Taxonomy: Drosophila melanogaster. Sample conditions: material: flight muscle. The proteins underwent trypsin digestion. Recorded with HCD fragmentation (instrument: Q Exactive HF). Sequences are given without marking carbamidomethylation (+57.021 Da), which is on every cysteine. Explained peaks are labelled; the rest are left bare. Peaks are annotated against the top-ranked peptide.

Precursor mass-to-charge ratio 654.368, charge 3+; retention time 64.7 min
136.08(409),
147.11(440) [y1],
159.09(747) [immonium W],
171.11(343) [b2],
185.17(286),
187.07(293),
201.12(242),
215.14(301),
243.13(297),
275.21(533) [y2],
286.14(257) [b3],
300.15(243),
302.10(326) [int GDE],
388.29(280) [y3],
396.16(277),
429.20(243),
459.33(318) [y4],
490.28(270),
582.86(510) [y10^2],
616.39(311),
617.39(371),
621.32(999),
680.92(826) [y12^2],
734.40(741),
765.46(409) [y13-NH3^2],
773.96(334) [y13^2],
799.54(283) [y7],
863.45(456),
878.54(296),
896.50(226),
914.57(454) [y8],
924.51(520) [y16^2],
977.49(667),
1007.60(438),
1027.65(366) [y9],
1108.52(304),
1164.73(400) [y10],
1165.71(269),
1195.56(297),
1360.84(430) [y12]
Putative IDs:
- IGDEWPVHLDQLVALKK [0.99]
Modifications: none; Molecular formula: C91H145N23O25; Matched intensity: 49%; Bonds covered: 13 of 16; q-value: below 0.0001; Taxon: Drosophila melanogaster; Measured neutral mass: 1960.082 Da; Stretches of unproven order: P6-V7, Q11-V13